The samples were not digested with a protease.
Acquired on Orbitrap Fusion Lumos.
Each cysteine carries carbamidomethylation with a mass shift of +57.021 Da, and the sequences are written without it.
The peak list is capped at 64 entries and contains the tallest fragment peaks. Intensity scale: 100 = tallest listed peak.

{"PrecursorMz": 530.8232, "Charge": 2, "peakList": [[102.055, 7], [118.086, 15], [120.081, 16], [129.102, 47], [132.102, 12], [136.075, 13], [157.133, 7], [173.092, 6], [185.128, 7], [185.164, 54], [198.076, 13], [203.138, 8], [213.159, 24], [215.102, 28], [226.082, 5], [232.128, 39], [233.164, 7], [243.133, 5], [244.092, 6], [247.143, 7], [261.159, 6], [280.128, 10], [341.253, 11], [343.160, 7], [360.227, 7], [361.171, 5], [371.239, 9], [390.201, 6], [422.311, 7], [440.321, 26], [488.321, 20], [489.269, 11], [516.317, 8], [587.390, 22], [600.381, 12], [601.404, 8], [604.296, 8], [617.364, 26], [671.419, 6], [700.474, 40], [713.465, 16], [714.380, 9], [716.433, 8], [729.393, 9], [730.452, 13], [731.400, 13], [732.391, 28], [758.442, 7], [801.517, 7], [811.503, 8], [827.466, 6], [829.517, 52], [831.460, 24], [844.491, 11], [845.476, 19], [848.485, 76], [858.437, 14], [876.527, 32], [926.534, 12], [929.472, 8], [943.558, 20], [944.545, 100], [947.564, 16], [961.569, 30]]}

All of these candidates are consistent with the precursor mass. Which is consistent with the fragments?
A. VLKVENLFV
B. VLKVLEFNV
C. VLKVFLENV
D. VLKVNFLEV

C, VLKVFLENV.

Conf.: 99%
Peak annotations:
102.055  Imm-E
118.086  y1
120.081  Imm-F
185.164  a2
213.159  b2
215.102  y2-17
226.082  int EN-18
232.128  y2
233.164  int FL-28
243.133  int LE
244.092  int EN
247.143  int VF
261.159  int FL
341.253  b3
343.160  y3-18
360.227  int VFL
361.171  y3
390.201  int FLE
422.311  b4-18
440.321  b4
488.321  int LKVF
489.269  int VFLE
587.390  b5
604.296  y5-17
700.474  b6
801.517  a7
811.503  b7-18
829.517  b7
831.460  y7-17
848.485  y7
926.534  b8-17
943.558  b8
944.545  y8-17
961.569  y8